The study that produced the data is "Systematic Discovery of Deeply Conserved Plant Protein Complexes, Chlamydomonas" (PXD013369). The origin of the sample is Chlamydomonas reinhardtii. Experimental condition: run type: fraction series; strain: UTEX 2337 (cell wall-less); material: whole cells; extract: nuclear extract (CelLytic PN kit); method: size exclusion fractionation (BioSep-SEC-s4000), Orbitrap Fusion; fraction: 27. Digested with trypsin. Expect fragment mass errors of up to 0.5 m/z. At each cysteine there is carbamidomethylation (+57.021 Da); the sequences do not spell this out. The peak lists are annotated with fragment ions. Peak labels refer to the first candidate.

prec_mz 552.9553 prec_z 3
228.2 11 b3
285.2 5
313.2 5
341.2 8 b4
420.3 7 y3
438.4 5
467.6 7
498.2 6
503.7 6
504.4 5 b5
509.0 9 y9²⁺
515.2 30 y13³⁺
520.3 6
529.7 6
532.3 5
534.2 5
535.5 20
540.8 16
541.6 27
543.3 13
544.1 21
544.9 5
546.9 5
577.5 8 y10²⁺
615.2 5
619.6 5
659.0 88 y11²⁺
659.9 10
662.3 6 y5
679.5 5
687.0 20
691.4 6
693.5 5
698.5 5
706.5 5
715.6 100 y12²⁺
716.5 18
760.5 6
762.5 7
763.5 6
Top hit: GGIIYHPGVTLENMR
Confidence in the match: 0.99
Modified residues: none; Molecular formula: C73H117N21O21S; Calculated monoisotopic mass: 1655.8454 Da; Error: -0.8 ppm; Intensity explained: 51%; Bond coverage: 7 of 14; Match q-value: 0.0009; Protein match: Glutamate dehydrogenase (gdh, Q7XXT3); Position in protein: 100-114; Order taken from the database: P7-T10, L11-E12, N13-R15